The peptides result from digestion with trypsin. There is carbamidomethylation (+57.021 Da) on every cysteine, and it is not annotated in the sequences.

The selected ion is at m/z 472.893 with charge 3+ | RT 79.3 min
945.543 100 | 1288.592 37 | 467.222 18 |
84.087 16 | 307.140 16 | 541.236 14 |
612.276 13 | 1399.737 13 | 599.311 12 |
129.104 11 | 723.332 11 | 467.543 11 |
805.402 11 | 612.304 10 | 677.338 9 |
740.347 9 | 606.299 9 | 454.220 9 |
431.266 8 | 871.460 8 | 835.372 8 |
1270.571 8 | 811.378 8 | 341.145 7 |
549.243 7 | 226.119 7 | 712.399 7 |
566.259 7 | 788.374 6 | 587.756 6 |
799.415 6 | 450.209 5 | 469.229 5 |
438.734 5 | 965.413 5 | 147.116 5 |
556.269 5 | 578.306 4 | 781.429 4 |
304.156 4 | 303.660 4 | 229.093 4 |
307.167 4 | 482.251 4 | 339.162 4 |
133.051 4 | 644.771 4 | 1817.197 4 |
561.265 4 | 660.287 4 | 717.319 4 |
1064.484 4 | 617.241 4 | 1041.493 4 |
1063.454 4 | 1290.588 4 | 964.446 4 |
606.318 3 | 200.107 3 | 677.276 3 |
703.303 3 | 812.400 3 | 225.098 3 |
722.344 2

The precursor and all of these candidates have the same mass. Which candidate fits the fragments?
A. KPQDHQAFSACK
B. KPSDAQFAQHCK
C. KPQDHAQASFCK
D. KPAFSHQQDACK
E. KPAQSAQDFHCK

Result: C, KPQDHAQASFCK. Matched b and y ions: 12 for A, 5 for B, 19 for C, 5 for D and 5 for E.

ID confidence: 99%
Fragment assignments:
1288.592  y11
467.222  parent-NH3³⁺
307.140  y2
541.236  y4
612.276  y5
129.104  y1-H2O
723.332  y6-NH3
805.402  b7
677.338  b6
740.347  y6
606.299  b5
454.220  y3
1270.571  b11
811.378  y7
341.145  internal-PQD
549.243  internal-PQDHA
226.119  b4-H2O²⁺
788.374  b7-NH3
587.756  y10-NH3²⁺
469.229  b4
438.734  b8²⁺
147.116  y1
578.306  a5
303.660  b5²⁺
482.251  b9²⁺
339.162  b6²⁺
644.771  y11²⁺
660.287  b6-NH3
1063.454  y9
200.107  internal-AQ
722.344  y6-H2O